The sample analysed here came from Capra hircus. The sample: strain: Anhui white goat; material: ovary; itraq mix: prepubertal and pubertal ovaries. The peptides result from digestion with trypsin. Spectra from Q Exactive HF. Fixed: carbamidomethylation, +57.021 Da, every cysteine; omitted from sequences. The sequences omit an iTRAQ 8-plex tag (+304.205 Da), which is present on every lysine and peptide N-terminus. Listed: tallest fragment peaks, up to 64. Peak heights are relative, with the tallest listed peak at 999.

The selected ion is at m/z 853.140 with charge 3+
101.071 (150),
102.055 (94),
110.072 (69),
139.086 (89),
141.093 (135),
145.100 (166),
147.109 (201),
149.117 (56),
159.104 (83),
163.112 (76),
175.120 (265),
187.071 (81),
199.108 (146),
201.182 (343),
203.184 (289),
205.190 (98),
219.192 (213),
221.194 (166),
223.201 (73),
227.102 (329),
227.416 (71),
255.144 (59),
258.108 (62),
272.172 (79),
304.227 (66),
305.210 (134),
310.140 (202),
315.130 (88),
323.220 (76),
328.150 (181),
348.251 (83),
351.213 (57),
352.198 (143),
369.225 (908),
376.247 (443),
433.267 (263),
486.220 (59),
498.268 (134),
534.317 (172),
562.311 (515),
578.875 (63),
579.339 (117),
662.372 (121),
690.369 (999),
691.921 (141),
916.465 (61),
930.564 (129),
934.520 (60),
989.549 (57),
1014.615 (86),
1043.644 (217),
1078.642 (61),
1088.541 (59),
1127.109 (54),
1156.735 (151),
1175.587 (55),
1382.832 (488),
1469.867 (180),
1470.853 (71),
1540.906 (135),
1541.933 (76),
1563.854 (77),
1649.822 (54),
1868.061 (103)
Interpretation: AGEQPETASPELLKEPPR
Probability: 0.99
Chemical formula: C98[13C]14H185N29[15N]2O36; Theoretical neutral mass: 2556.4009 Da; Backbone bonds with an ion: 15 of 17; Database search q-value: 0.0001; Neutral mass: 2556.398 Da; Order not shown by the fragments: P5-E6, P10-E11
Identified fragments: 690.37 b4 | 369.23 y3 | 562.31 b3 | 1382.83 y9 | 376.25 b1 | 227.10 internal PE | 175.12 y1 | 433.27 b2 | 1043.64 y6 | 310.14 internal PET-H2O | 328.15 internal PET | 1469.87 y10 | 534.32 a3 | 1156.74 y7 | 101.07 imm. Q | 199.11 internal PE-CO | 352.20 y3-NH3 | 691.92 y9^2+ | 1540.91 y11 | 498.27 y4 | 930.56 y5 | 1868.06 y14 | 102.06 imm. E | 315.13 internal GEQ | 1014.62 internal PELLKE | 348.25 a1 | 187.07 internal GE | 272.17 y2 | 578.88 y7^2+ | 258.11 internal EQ | 916.47 b6 | 934.52 y14^2+ | 1088.54 b8 | 255.14 y2-NH3 | 486.22 internal PETAS | 351.21 y3-H2O | 989.55 y15-H2O^2+ | 1175.59 b9